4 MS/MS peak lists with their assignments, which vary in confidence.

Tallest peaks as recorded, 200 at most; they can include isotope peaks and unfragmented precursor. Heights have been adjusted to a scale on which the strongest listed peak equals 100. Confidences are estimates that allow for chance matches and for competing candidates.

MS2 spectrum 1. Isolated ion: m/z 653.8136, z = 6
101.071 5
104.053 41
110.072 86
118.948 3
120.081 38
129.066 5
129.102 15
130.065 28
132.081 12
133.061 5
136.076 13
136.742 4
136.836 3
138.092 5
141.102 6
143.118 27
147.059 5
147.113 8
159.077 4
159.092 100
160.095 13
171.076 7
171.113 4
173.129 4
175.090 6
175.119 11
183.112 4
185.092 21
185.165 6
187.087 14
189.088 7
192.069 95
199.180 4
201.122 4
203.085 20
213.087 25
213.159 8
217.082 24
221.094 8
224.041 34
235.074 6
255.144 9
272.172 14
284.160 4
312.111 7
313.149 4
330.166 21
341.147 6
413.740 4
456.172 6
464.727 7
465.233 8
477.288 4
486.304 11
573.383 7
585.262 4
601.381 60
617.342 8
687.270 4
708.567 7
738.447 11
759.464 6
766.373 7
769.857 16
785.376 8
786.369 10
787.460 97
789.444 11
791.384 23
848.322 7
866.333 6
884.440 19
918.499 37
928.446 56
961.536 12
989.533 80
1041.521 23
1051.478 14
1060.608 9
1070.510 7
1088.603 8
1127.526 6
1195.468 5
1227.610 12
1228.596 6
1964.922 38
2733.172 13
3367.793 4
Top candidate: RILFAWMAVPDQDEGSHPTIDC[+71.0371]HWIHC[+71.0371]MTLPR
Estimated confidence: probable, 90%
Peak labels:
101.07	immonium Q
104.05	immonium M
110.07	immonium H
120.08	immonium F
143.12	int. AV-CO
159.09	immonium W
160.10	immonium W 13C
171.11	int. AV
175.09	int. MA-CO
175.12	y1+
185.09	int. PD-CO
203.09	int. MA
213.09	int. PD
255.14	y2-NH3+
272.17	y2+
312.11	int. C[+71.0371]H
330.17	int. TID
341.15	int. PDQ
456.17	int. PDQD
464.73	y7++
486.30	y4+
573.38	a5+
601.38	b5+
617.34	y5+
759.46	a6+
769.86	y11++
787.46	b6+
791.38	y6+
918.50	b7+
928.45	y7+
961.54	a8+
989.53	b8+
1041.52	y8+
1060.61	a9+
1088.60	b9+
1227.61	y9+
1964.92	y15+
2733.17	y22+

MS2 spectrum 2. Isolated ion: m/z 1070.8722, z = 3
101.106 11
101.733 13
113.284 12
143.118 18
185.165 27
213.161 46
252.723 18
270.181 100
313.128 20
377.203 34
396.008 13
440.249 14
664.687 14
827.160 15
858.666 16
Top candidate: VLGISC[+71.0371]ISNAAAGILDQPLSHDEVMEVTEK
Estimated confidence: possible, 60%
Other candidates: anything else (possible, 40%)
Peak labels:
185.17	a2+
213.16	b2+
270.18	b3+
377.20	y3+

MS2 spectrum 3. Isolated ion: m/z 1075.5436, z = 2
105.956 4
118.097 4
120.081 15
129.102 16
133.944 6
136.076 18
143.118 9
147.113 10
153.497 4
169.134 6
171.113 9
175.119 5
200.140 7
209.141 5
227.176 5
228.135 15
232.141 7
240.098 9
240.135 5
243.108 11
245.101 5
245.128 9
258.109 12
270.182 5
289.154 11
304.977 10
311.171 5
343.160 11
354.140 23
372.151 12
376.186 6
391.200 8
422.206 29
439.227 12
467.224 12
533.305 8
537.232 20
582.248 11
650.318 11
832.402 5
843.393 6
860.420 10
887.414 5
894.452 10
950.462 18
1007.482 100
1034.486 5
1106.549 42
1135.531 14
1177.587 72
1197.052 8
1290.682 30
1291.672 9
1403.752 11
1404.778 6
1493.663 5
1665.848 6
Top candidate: EQNIDFLLAVGGGSVIDC[+71.0371]TK
Estimated confidence: probable, 90%
Peak labels:
120.08	immonium F
129.10	y1-H2O+
143.12	int. AV-CO
147.11	y1+
171.11	int. AV
200.14	int. NI-CO
227.18	int. LL
228.14	int. NI
240.10	b2-H2O+
243.11	int. QN
258.11	b2+
343.16	int. NID
354.14	b3-H2O+
372.15	b3+
376.19	int. IDF
422.21	y3+
467.22	b4-H2O+
537.23	y4+
582.25	b5-H2O+
650.32	y5+
843.39	b7-NH3+
860.42	b7+
950.46	y9+
1007.48	y10+
1106.55	y11+
1177.59	y12+
1290.68	y13+
1403.75	y14+
1665.85	y16+

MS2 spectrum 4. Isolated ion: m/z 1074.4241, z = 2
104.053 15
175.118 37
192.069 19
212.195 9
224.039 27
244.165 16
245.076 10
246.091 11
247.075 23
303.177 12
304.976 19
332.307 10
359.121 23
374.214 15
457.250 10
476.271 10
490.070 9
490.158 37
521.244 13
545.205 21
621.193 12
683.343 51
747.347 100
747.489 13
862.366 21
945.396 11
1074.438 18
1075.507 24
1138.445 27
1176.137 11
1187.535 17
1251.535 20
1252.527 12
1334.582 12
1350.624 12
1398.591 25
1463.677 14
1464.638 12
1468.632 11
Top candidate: MDENMEFLEM(+15.99)DPEM(+15.99)AQR
Estimated confidence: confident, 99%
Peak labels:
104.05	immonium M
175.12	y1+
245.08	int. DE
246.09	int. NM
247.08	b2+
303.18	y2+
359.12	int. DEN
374.21	y3+
457.25	y4-CH4SO+
490.16	b4+
521.24	y4+
621.19	b5+
683.34	y6-CH4SO+
747.35	y6+
862.37	y7+
1138.45	y9+
1187.54	y10-CH4SO+
1251.54	y10+
1398.59	y11+

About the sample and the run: The sample was prepared from Bacillus subtilis subsp. subtilis str. 168. The protein sample was treated with trypsin for digestion. Spectrometer: Q Exactive.